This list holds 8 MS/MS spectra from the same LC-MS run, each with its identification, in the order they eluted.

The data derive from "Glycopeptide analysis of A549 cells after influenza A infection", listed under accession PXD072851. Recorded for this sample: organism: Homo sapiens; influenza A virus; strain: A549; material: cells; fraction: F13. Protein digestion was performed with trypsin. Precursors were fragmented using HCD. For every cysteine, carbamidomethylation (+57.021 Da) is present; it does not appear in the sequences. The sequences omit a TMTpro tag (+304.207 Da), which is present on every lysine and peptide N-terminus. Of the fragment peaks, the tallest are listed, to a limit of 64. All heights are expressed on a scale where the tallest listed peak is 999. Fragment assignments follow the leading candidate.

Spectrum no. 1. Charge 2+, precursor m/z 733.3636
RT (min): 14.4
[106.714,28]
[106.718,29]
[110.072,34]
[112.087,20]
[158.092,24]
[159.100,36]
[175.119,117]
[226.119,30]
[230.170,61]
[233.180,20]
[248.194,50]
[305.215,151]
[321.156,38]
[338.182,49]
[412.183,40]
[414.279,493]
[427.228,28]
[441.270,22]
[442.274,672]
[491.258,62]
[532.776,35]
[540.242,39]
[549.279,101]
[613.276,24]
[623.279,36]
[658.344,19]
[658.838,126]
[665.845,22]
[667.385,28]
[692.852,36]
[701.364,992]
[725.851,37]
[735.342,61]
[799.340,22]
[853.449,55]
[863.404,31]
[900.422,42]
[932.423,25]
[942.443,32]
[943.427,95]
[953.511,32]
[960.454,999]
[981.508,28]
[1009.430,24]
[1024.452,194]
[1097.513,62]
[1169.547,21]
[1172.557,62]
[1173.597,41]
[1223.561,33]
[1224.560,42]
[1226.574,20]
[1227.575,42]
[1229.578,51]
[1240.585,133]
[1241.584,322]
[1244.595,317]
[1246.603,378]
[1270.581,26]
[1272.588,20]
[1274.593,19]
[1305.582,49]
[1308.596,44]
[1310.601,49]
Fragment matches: 110.072 (immonium H), 112.087 (immonium R-17), 158.092 (y1-17), 175.119 (y1), 305.215 (whole tag), 321.156 (y2-17), 338.182 (y2), 412.183 (internal-PQGE), 414.279 (a1), 427.228 (b5^2+), 442.274 (b1), 491.258 (b6^2+), 540.242 (internal-PQGEQ), 549.279 (y4-64), 613.276 (y4), 667.385 (b3), 701.364 (precursor-64^2+), 735.342 (y6-64), 799.340 (y6), 853.449 (b5), 863.404 (y7-64), 953.511 (a6), 960.454 (y8-64), 981.508 (b6), 1024.452 (y8)
ID: HPQGEQM(ox)YR
Probability correct: 0.99
Also possible: none in contention

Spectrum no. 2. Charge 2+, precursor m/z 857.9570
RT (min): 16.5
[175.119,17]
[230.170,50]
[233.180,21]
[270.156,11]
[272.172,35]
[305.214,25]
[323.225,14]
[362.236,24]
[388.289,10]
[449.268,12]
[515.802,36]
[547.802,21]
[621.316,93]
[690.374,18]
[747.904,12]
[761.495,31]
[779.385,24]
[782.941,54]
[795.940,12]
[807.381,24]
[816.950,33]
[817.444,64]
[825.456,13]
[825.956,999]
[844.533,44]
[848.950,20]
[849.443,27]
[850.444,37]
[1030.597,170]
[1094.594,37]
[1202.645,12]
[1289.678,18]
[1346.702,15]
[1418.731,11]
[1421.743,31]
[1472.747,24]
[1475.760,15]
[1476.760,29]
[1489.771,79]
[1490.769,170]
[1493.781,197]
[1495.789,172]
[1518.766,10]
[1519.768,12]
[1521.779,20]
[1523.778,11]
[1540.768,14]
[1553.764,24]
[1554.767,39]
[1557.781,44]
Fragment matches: 175.119 (y1), 272.172 (y2), 305.214 (whole tag), 362.236 (b1), 449.268 (b2), 515.802 (y7-64^2+), 547.802 (y7^2+), 621.316 (b4), 761.495 (y4), 779.385 (a6), 807.381 (b6), 825.956 (precursor-64^2+), 844.533 (y5-64), 848.950 (precursor-18^2+), 849.443 (precursor-17^2+), 1030.597 (y7-64), 1094.594 (y7), 1202.645 (y9-64), 1289.678 (y10-64), 1523.778 (b10-17)
ID: GSGDGEM(ox)GKPR
Probability correct: 0.90
Also possible: none in contention

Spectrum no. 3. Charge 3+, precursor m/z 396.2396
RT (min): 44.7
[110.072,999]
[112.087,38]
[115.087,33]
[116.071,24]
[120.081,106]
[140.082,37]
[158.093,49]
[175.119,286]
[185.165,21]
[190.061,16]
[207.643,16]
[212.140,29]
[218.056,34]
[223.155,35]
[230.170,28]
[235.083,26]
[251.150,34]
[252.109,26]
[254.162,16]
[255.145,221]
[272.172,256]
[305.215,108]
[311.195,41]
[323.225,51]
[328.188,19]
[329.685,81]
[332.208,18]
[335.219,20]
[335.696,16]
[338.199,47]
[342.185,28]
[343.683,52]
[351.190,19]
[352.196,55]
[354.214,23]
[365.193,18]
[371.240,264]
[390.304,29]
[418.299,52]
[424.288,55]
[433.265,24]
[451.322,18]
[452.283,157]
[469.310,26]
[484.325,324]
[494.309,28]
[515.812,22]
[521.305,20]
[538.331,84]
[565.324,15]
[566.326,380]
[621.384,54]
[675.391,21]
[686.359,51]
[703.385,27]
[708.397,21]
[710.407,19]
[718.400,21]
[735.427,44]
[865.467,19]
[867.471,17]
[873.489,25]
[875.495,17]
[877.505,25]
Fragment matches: 110.072 (immonium H), 112.087 (immonium R-17), 120.081 (immonium F), 158.093 (y1-17), 175.119 (y1), 223.155 (internal-HL-28), 251.150 (internal-HL), 252.109 (internal-NH), 254.162 (y2-18), 255.145 (y2-17), 272.172 (y2), 305.215 (whole tag), 311.195 (y5^2+), 343.683 (b3-17^2+), 352.196 (b3^2+), 354.214 (y3-17), 365.193 (internal-NHL), 371.240 (y3), 424.288 (a1), 452.283 (b1), 484.325 (y4), 538.331 (a2), 566.326 (b2), 621.384 (y5), 675.391 (a3), 686.359 (b3-17), 703.385 (b3), 718.400 (y6-17), 735.427 (y6)
ID: FNHLVPR
Probability correct: 0.99
Also possible: none in contention

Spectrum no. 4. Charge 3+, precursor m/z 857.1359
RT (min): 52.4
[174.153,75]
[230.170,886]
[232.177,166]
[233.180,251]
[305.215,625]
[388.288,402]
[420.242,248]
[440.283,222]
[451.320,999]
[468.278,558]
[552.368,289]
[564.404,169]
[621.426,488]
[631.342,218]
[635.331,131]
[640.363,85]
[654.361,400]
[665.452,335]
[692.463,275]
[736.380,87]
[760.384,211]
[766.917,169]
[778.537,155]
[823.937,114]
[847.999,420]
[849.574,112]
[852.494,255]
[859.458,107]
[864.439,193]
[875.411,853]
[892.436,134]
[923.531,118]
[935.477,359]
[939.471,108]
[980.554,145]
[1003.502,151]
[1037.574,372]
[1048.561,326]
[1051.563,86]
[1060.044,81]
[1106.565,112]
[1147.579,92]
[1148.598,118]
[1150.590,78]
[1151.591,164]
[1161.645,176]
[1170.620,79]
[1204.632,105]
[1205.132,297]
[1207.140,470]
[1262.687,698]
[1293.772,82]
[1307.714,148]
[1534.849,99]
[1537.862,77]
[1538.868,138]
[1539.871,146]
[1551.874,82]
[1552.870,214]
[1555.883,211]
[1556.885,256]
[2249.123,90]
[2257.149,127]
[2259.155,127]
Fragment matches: 305.215 (whole tag), 440.283 (a1), 451.320 (y1), 468.278 (b1), 564.404 (y2), 621.426 (y3), 631.342 (b2), 654.361 (b5^2+), 692.463 (y4), 760.384 (b3), 766.917 (b7^2+), 823.937 (b9^2+), 847.999 (y11^2+), 852.494 (y5), 859.458 (b10^2+), 875.411 (b4), 923.531 (y6), 939.471 (b11^2+), 980.554 (y7), 1003.502 (b13^2+), 1037.574 (y8), 1051.563 (y14^2+), 1060.044 (b14^2+), 1148.598 (y9-17), 1262.687 (y10), 1307.714 (b5)
ID: YYEDKPQGGACAGLK
Probability correct: 0.99
Also possible: none in contention
Looks chimeric with: DSQTQAILTK (2+), giving 552.368 (y2), 635.331 (b3), 665.452 (y3), 736.380 (b4), 778.537 (y4), 849.574 (y5), 864.439 (b5), 935.477 (b6), 1048.561 (b7), 1161.645 (b8), 1293.772 (y9)

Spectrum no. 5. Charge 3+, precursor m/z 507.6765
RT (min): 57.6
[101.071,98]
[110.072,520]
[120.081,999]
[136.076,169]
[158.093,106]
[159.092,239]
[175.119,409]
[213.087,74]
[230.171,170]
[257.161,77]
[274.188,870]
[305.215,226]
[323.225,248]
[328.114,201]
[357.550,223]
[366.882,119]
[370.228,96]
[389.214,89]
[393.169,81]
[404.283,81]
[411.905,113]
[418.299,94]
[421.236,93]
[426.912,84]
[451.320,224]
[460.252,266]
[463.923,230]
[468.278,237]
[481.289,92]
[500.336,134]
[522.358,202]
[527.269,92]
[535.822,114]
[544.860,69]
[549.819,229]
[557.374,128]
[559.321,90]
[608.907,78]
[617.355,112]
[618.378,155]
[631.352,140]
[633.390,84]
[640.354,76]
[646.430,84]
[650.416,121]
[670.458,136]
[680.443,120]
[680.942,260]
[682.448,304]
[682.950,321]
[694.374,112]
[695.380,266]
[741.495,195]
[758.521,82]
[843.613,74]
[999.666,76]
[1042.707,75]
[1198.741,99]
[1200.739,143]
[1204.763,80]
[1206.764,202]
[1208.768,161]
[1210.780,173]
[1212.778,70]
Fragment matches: 101.071 (immonium Q), 305.215 (whole tag), 451.320 (y1), 500.336 (b6^2+), 522.358 (y2), 557.374 (b2-17), 633.390 (y3-17), 650.416 (y3), 670.458 (b3-17), 741.495 (b4-17), 758.521 (b4), 999.666 (b6)
ID: RLLAIQAK
Probability correct: 0.90
Also possible: none in contention

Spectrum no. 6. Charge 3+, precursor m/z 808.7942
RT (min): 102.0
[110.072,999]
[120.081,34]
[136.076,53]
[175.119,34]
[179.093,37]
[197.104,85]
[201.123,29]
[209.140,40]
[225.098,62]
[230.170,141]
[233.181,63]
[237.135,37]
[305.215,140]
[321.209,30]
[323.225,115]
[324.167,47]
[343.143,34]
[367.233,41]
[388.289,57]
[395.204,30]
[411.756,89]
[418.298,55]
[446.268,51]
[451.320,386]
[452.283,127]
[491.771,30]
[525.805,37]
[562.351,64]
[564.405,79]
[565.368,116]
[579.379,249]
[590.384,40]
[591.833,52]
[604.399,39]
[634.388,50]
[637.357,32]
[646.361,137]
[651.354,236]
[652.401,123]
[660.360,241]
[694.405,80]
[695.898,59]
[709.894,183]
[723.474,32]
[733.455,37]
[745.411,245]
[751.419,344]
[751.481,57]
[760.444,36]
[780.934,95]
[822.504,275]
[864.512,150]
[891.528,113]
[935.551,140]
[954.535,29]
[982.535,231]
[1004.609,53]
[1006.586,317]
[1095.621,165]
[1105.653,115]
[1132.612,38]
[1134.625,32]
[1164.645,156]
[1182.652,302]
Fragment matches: 110.072 (immonium H), 120.081 (immonium F), 197.104 (internal-SH-28), 201.123 (internal-IS), 209.140 (internal-HV-28), 225.098 (internal-SH), 237.135 (internal-HV), 305.215 (whole tag), 324.167 (internal-SHV), 395.204 (internal-SHVA), 451.320 (y1), 452.283 (b1), 562.351 (y2-17), 565.368 (b2), 579.379 (y2), 634.388 (b3-18), 651.354 (b9-18^2+), 652.401 (b3), 660.360 (b9^2+), 694.405 (y3), 709.894 (b10^2+), 733.455 (b4-18), 745.411 (b11^2+), 780.934 (b12^2+), 822.504 (b5), 864.512 (y5), 935.551 (y6), 954.535 (a6), 982.535 (b6), 1006.586 (y7), 1095.621 (b7), 1105.653 (y8), 1164.645 (b8-18), 1182.652 (b8)
ID: FISVACISHVAAIGDQK
Probability correct: 0.99
Also possible: none in contention

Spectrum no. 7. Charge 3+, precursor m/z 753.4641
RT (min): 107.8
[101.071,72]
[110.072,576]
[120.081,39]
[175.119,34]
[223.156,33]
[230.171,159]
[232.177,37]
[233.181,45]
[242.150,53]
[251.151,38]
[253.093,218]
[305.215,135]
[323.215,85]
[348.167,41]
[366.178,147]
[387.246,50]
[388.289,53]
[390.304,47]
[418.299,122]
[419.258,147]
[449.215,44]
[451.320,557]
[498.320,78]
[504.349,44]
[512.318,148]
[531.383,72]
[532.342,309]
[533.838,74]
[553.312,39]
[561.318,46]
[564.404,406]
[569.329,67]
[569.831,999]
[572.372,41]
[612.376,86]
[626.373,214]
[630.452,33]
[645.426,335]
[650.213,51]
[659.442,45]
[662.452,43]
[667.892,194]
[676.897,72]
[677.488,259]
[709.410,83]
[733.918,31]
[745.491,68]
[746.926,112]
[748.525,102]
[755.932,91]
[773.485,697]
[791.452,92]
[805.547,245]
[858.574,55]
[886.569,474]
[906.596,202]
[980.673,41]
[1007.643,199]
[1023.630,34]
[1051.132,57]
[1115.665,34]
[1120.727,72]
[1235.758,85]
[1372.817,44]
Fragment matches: 101.071 (immonium Q), 110.072 (immonium H), 223.156 (internal-LH-28), 242.150 (internal-LQ), 251.151 (internal-LH), 253.093 (internal-HD), 305.215 (whole tag), 366.178 (internal-LHD), 419.258 (b1), 451.320 (y1), 504.349 (a2), 512.318 (b6^2+), 532.342 (b2), 561.318 (b7-17^2+), 564.404 (y2), 569.831 (b7^2+), 626.373 (b8^2+), 645.426 (b3), 667.892 (b9-18^2+), 676.897 (b9^2+), 677.488 (y3), 745.491 (a4), 746.926 (b11-18^2+), 748.525 (y4), 755.932 (b11^2+), 773.485 (b4), 791.452 (b12^2+), 805.547 (y5), 858.574 (a5), 886.569 (b5), 906.596 (y6), 1007.643 (y7), 1023.630 (b6), 1120.727 (y8), 1235.758 (y9), 1372.817 (y10)
ID: NILQLHDLTTGALLK
Probability correct: 0.99
Also possible: none in contention

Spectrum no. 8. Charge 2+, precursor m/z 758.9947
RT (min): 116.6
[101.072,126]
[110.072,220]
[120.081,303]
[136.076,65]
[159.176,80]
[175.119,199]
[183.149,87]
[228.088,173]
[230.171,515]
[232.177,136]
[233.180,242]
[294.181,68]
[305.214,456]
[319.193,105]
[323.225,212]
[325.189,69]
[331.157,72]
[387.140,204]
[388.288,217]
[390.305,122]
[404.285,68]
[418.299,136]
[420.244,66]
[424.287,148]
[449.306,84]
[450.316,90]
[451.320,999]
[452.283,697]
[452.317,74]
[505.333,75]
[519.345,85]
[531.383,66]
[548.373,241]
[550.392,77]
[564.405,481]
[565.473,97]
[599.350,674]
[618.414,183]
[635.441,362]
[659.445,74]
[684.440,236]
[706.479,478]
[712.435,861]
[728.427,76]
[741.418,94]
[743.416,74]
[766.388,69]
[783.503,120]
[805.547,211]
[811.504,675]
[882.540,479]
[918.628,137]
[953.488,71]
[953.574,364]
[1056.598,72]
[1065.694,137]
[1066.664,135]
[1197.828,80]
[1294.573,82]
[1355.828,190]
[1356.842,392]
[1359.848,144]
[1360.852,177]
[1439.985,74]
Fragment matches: 120.081 (immonium F), 305.214 (whole tag), 424.287 (a1), 451.320 (y1), 452.283 (b1), 564.405 (y2), 599.350 (b2), 618.414 (y3-17), 635.441 (y3), 684.440 (a3), 706.479 (y4), 712.435 (b3), 783.503 (a4), 805.547 (y5), 811.504 (b4), 882.540 (b5), 918.628 (y6), 953.574 (b6), 1065.694 (y7), 1066.664 (b7)
ID: FFLVAALK
Probability correct: 0.99
Also possible: none in contention